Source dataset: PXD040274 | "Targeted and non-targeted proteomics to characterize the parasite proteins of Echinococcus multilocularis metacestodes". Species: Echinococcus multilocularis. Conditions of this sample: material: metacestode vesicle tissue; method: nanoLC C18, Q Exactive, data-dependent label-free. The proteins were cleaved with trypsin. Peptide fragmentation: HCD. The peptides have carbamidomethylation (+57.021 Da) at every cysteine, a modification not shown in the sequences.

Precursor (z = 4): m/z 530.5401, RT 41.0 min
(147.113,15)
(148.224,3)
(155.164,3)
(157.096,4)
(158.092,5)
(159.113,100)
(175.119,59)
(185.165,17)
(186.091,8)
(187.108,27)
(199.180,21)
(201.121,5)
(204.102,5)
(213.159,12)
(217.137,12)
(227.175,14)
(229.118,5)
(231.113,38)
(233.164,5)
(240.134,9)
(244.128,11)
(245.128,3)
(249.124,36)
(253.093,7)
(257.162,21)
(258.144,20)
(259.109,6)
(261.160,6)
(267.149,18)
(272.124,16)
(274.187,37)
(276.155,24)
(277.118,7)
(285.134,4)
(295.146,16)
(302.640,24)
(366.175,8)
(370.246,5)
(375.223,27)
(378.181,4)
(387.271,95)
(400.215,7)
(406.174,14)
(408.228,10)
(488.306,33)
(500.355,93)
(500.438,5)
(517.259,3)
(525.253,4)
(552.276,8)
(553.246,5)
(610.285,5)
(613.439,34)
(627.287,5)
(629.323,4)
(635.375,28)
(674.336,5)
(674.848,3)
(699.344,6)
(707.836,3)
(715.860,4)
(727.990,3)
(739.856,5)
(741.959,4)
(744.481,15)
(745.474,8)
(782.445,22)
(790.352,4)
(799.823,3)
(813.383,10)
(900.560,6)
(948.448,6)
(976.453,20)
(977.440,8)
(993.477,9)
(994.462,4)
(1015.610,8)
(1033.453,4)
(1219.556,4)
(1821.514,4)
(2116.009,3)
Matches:
1. SVLDHFNYKDGVMIIIVR: 0.99
PTMs: none; Calculated mass: 2118.1296 Da; Error: +0.8 ppm; Backbone bonds with an ion: 12 of 17; Source protein: Protein disulfide-isomerase (EmuJ_000094600, A0A087VY02); Position in protein: 186-203; Order taken from the database: S1-V2, L3-H5, K9-D10, G11-V12
Peak annotations: y_1 = 175.119 | y_2 = 274.187 | y_3 = 387.271 | y_4 = 500.355 | y_5 = 613.439 | y_6 = 744.481 | y_8 = 900.560 | b_2 = 187.108 | b_5 = 552.276 | b_6 = 699.344 | b_7 = 813.383 | b_8 = 976.453 | b_10^2+ = 610.285 | y_1-NH3 = 158.092 | y_2-NH3 = 257.162 | y_3-NH3 = 370.246 | a_2 = 159.113 | GV internal = 157.096 | VL-CO internal = 185.165 | II-CO internal = 199.180 | VL internal = 213.159 | II internal = 227.175 | LD internal = 229.118 | KD internal = 244.128 | DH internal = 253.093 | DGV internal = 272.124 | HF internal = 285.134 | LDH internal = 366.175
Likely also present: EFFFLVEK, charge 2, m/z 529.78; its peaks: y_1 = 147.113 | y_2 = 276.155 | b_2 = 277.118 | y_3 = 375.223 | y_4 = 488.306 | y_5 = 635.375 | y_6 = 782.445